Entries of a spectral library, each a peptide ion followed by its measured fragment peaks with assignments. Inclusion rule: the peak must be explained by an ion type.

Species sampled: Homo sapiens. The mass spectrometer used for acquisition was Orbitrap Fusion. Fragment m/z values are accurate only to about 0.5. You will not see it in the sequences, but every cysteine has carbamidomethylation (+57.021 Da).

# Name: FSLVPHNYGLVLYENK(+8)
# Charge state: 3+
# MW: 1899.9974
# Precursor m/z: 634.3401
# M/Z	rel. int.	assignment
155.04	27.8	y1
207.11	70.4	a2
217.07	37.2	b2-H2O
235.11	100.0	b2
252.09	29.2	y2-NH3
269.14	44.9	y2
330.12	41.7	b3-H2O
348.12	17.5	b3
380.13	25.1	y3-H2O
398.17	25.4	y3
508.19	15.7	b9++
561.25	38.2	y4
674.33	38.5	y5
679.53	39.3	y11++
727.68	44.4	y12++
773.42	26.5	y6
868.43	15.5	y7-H2O or y15-H2O++
943.42	18.6	y8
1106.53	20.7	y9
1220.55	19.2	y10
Confidence: secure

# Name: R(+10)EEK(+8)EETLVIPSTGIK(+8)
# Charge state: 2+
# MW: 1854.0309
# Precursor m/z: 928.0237
# M/Z	rel. int.	assignment
155.08	13.9	y1
268.12	8.1	y2 or a2
325.22	18.8	y3
397.27	6.2	a3
425.15	6.7	b3
426.22	16.3	y4
513.28	8.5	y5
544.20	6.7	b4-NH3
561.23	7.7	b4
566.75	8.6	b9++
592.32	10.0	y6-H2O
610.29	100.0	y6
611.30	28.7	y6 iso1
623.32	8.0	b10++
672.27	8.0	b5-H2O
690.29	9.4	b5
723.39	18.5	y7
724.39	10.7	y7 iso1
794.56	10.0	b14++
919.04	44.7	precursor-H2O++
1033.44	9.9	b8
1114.45	5.5	b9-H2O
1132.47	40.4	b9
1133.50	22.0	b9 iso1
1245.60	95.6	b10
1246.56	45.5	b10 iso1
1587.75	7.6	b14
Confidence: secure